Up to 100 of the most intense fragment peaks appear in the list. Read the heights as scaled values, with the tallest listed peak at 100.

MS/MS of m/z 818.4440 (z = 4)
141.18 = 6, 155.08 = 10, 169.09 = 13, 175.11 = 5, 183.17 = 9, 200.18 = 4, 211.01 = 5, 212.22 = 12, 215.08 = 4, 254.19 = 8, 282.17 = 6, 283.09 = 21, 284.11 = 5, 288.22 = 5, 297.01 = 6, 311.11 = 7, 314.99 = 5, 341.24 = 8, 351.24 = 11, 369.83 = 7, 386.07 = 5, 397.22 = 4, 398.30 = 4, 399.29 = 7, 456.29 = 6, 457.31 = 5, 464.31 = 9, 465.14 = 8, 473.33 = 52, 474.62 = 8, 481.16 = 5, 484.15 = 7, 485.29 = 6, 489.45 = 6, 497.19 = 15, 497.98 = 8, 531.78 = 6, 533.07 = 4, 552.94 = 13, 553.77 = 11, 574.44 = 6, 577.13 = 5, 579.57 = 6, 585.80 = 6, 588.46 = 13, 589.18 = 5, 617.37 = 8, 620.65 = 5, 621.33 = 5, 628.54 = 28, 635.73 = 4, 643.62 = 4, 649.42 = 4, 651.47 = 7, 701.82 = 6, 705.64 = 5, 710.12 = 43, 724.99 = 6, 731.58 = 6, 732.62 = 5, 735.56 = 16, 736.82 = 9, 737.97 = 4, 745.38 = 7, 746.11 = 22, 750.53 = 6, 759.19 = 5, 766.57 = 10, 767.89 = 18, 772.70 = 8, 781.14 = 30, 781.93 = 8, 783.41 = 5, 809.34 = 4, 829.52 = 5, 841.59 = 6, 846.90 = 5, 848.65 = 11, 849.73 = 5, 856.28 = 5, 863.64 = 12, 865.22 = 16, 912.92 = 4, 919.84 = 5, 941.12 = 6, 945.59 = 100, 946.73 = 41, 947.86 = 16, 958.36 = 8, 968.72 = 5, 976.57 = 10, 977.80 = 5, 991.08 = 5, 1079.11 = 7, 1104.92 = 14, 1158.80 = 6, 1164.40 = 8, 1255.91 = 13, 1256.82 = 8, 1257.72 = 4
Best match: PATTLHELIQAGADAAPALSSPGGVPLTFQALR
ID confidence: 99%
PTMs: none | Molecular formula: C146H236N40O45 | Monoisotopic mass: 3269.7408 Da | Error: +1.9 ppm | Cleavages seen: 17 of 32 | Termini: one end was not made by the enzyme | Order not shown by the fragments: P1-A2, T3-H6, G12-D14, L19-S21, P22-V25, T28-A31
Interpreted peaks: 141.18 a2+; 169.09 b2+; 175.11 y1+; 288.22 y2+; 473.33 y8++; 552.94 b10++; 588.46 b11++; 621.33 b6+; 628.54 y12++; 710.12 b14++; 735.56 y6+; 750.53 b7+; 781.14 b16++; 829.52 b17++; 848.65 y7+; 849.73 y7+ iso1; 863.64 b8+; 865.22 b18++; 945.59 y8+; 946.73 y8+ iso1; 976.57 b9+; 1104.92 b10+; 1255.91 y12+; 1256.82 y12+ iso1

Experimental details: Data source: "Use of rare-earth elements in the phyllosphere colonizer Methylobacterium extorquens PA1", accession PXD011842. Sample: Methylorubrum extorquens PA1. Conditions of this sample: strain: PA1; material: bacterial cells. Digestion: trypsin. The fragmentation method was HCD, and the measurements were made on Orbitrap Fusion. The fragment scans are low resolution (about ±0.5 m/z).